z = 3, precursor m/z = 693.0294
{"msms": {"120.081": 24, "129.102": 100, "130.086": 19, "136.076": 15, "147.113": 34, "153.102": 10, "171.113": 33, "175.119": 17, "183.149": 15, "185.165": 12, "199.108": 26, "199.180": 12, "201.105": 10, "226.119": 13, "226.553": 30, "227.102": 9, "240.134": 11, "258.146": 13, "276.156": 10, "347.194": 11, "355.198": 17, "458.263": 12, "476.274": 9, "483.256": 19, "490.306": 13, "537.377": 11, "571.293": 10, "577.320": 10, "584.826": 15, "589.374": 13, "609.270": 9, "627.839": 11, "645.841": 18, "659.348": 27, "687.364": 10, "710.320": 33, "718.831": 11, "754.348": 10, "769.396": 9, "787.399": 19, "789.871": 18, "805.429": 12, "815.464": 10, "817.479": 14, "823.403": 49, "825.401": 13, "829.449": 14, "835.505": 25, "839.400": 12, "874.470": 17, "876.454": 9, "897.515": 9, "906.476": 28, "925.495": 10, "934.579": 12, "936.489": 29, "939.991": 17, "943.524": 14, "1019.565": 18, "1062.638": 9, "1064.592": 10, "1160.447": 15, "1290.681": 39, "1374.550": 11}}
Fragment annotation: 147.113 [y1 +K] | 276.156 [y2 +E] | 347.194 [y3 +A] | 609.270 [y5 +MM] | 710.320 [y6 +T] | 823.403 [y7 +L] | 936.489 [y8 +I] | 1064.592 [y9 +K] | 1290.681 [y11 +PE] | 645.841 [y11 2+] | 874.470 [y15 2+] | 939.991 [y16 2+ +M] | 659.348 [y17 3+ +P] | 199.108 [b2 +TP] | 787.399 [b7] | 571.293 [b10 2+ +PEK] | 627.839 [b11 2+ +I] | 129.102 [y1-H2O] | 130.086 [y1-NH3] | 258.146 [y2-H2O] | 769.396 [b7-H2O] | 171.113 [a2] | 687.364 [parent-NH3 3+] | 355.198 [int. PEK] | 458.263 [int. TEKV]
Candidate peptides:
- TPMTEKVPEKILTMMAEK (99%)
Monoisotopic mass: 2076.0669 Da; Error: -0.3 ppm; Bond coverage: 12 of 17; Protein: Ketoreductase domain-containing protein (Ferpe_0221, H9UA29); Protein positions: 182-199; Neutral mass: 2076.066 Da

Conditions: The biological source of the sample is Fervidobacterium pennivorans DSM 9078. Experimental condition: strain: DSM 9078; genome: CP003260. For digestion, trypsin was used. Measurements were performed with Orbitrap Exploris 480 as the instrument.